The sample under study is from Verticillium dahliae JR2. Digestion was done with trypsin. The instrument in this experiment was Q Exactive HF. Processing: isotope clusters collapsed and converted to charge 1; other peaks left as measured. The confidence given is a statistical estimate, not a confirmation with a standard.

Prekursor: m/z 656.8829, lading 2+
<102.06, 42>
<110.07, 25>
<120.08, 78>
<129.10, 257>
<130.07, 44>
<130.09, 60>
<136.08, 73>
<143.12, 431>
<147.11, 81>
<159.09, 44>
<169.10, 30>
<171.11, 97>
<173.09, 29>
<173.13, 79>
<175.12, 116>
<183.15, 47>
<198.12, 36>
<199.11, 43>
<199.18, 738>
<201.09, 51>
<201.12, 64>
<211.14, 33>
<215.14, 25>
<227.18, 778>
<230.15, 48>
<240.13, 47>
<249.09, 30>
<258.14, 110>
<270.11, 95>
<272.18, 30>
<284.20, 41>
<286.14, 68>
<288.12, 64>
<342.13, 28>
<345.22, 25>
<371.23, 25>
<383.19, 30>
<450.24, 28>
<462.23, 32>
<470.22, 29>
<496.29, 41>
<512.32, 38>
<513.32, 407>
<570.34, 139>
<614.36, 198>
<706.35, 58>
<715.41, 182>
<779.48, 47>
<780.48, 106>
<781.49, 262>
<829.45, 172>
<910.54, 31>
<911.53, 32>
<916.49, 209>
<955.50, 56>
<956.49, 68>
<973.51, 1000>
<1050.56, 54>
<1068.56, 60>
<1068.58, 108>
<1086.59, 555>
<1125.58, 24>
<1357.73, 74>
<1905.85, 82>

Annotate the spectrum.
175.12 is y1, 345.22 is y3, 513.32 is y5, 614.36 is y6, 715.41 is y7, 829.45 is y8, 916.49 is y9, 973.51 is y10, 1086.59 is y11, 227.18 is b2, 496.29 is y5-NH3, 450.24 is y9-NH3²⁺, 955.50 is y10-H2O, 956.49 is y10-NH3, 1068.58 is y11-H2O, 199.18 is a2, 143.12 is internal IG-CO, 169.10 is internal PA, 171.11 is internal IG, 199.11 is internal TP, 240.13 is internal IGS-H2O, 258.14 is internal IGS, 284.20 is internal LIG, 371.23 is internal LIGS

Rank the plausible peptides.
1) ILIGSNTTPAGLR (firm)

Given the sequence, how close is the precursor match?
Compared with the calculated m/z (656.8828), the error amounts to +0.2 ppm.

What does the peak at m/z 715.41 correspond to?
The ion y7 gives the peak at m/z 715.41; it corresponds to the last 7 residues (TTPAGLR), charge 1+.

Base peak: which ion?
The ion at m/z 973.51 is y10, corresponding to the last 10 residues (GSNTTPAGLR), charge 1+.

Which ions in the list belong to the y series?
y1, y3, y5, y6, y7, y8, y9, y10 and y11.